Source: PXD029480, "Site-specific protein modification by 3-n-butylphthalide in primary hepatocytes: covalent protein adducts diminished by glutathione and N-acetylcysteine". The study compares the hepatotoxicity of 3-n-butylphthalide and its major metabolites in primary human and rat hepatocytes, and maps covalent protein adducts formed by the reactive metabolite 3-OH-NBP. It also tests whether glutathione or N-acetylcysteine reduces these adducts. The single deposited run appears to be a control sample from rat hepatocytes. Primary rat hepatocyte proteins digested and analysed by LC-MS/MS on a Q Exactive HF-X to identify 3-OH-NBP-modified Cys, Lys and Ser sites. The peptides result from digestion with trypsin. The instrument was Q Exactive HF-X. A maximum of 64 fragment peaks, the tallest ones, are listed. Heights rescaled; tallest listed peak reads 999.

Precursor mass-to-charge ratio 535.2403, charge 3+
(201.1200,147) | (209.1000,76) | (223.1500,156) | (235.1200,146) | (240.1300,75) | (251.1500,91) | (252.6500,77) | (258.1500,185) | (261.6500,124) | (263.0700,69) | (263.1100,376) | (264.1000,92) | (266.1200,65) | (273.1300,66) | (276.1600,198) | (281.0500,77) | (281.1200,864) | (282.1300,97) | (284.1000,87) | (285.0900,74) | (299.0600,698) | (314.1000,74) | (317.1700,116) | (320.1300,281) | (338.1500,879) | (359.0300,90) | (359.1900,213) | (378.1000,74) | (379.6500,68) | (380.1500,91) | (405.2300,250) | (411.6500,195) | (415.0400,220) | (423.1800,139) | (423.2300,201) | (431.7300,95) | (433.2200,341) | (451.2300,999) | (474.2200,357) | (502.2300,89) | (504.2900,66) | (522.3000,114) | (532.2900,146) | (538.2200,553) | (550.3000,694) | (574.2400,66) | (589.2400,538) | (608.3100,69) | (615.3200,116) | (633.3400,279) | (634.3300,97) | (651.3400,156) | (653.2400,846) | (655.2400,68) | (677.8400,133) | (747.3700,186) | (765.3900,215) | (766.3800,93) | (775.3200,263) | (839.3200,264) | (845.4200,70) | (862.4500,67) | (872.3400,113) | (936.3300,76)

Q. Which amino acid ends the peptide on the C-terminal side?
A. It is lysine (K).

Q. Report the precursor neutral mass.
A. The m/z less the proton mass (1.00728), all multiplied by 3, is 1602.699 Da.

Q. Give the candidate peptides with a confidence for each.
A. EHGIITNWDDM(ox)EK
Match probability: 99%

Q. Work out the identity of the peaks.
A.
y2-H2O 258.1500
y2 276.1600
b6-H2O++ 317.1700
y3-CH4SO 359.1900
int(DDM(ox)) 378.1000
y6-NH3++ 411.6500
y4-CH4SO 474.2200
b5-H2O 532.2900
y4 538.2200
b5 550.3000
b6-H2O 633.3400
b6 651.3400
y5 653.2400
b7-H2O 747.3700
b7 765.3900
y6 839.3200
y7-NH3 936.3300